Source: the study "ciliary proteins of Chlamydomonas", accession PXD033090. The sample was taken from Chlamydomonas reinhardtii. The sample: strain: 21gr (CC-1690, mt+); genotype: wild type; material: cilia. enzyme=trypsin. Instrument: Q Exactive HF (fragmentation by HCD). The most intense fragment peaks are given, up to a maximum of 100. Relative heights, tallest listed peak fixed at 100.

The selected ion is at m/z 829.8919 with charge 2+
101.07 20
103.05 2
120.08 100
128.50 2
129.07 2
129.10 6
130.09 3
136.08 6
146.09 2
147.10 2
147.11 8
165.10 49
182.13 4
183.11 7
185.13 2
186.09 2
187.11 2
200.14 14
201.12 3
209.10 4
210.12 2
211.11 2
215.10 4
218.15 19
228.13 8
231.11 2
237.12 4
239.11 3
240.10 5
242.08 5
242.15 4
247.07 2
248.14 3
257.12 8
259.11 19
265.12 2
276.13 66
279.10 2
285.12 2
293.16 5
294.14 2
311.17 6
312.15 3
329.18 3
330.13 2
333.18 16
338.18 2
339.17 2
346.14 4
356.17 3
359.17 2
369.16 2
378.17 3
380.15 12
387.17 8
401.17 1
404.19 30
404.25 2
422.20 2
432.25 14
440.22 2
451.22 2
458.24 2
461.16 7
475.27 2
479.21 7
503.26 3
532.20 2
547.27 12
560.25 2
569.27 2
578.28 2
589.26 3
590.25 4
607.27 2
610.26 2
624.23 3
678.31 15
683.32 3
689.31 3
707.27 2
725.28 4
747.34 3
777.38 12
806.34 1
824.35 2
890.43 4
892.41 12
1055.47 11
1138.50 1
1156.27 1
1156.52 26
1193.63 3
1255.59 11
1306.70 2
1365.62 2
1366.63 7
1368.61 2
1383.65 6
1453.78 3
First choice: FQQVTYDVMDVDAK (0.99)
Modified residues: none | Chemical formula: C73H111N17O25S | Monoisotopic mass: 1657.7658 Da | Mass error: +2.1 ppm | Backbone bonds with an ion: 12 of 13 | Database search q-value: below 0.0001 | Neutral mass: 1657.769 Da | Stretches of unproven order: F1-Q2
Ion assignments:
imm. F	120.08
b2	276.13
b3	404.19
y10	1156.52
imm. Q	101.07
y2	218.15
b2-NH3	259.11
y3	333.18
y6	678.31
y4	432.25
y2-H2O	200.14
y7	777.38
y8	892.41
y5	547.27
int. TYD	380.15
y9	1055.47
y11	1255.59
b3-NH3	387.17
y1	147.11
int. QV	228.13
int. QQ	257.12
y12-NH3	1366.63
int. VTYD	479.21
y12	1383.65
int. QVT-H2O	311.17
y1-H2O	129.10
imm. Y	136.08
int. DV	215.10
int. DVM	346.14
int. TY-CO	237.12
y12-H2O++	683.32
a2	248.14
int. YDV	378.17
b4	503.26
y2-NH3	201.12
y1-NH3	130.09
int. QVT	329.18
a4	475.27
int. DVD	330.13
int. TY	265.12
int. DV-CO	187.11
int. MD	247.07
int. YD	279.10
int. DVDA	401.17